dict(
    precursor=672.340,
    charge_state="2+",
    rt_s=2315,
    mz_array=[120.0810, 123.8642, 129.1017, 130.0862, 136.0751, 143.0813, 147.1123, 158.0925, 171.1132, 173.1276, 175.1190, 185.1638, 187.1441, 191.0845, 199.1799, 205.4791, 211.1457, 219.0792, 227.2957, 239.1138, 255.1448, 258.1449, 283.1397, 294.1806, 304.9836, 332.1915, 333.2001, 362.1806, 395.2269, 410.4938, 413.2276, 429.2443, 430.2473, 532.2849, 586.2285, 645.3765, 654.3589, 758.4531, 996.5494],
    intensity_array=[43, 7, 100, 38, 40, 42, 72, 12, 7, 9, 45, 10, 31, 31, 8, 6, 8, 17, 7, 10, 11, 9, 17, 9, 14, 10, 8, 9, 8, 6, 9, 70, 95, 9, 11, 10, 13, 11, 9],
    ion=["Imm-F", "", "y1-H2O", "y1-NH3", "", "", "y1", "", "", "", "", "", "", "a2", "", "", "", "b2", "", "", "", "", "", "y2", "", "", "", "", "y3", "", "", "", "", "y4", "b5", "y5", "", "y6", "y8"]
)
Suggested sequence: SMETHIIHTFK, probability 99%
Modifications: none
Molecular formula: C60H94N16O17S
Calculated monoisotopic mass: 1342.6704 Da
Backbone bonds with an ion: 8 of 10
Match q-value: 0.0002
Organism: Mus musculus
Neutral mass: 1342.665 Da

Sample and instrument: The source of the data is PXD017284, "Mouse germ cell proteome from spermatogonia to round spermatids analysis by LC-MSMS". Origin (species): Mus musculus. Conditions of this sample: material: male germ cells; fraction: fraction 3. Proteins were cut into peptides with trypsin. Acquisition: HCD on Q Exactive HF.